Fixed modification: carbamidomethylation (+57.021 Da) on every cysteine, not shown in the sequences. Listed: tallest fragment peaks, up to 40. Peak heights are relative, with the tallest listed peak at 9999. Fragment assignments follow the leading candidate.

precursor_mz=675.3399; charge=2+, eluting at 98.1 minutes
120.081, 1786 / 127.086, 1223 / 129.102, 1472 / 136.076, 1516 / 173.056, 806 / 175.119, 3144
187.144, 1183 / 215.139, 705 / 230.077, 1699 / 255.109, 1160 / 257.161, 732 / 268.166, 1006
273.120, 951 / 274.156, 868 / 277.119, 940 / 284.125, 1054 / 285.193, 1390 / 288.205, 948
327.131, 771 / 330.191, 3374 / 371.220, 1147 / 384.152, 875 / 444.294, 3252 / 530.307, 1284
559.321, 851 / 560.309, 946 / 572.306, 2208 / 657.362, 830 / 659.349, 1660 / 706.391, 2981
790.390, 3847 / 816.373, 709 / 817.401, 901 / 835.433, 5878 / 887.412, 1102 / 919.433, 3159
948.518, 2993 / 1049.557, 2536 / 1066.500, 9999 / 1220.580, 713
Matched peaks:
175.119  y1
444.294  y4
559.321  y5
706.391  y6
835.433  y7
948.518  y8
1049.557  y9
173.056  b2
230.077  b3
257.161  y2-NH3
384.152  b5-H2O
120.081  immonium F
Candidate sequences:
1. GDGATIEFDAVVR: high
Molecular formula: C58H92N16O21
Theoretical neutral mass: 1348.6623 Da
Share of listed intensity explained: 37%
Cleavages seen: 9 of 12
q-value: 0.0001
Taxon: Mycobacterium tuberculosis
Stretches of unproven order: G1-D2, A10-V12

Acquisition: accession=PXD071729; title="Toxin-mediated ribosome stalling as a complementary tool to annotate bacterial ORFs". Sample organism: Mycobacterium tuberculosis H37Rv. Digestion: trypsin. Acquired on Orbitrap Eclipse.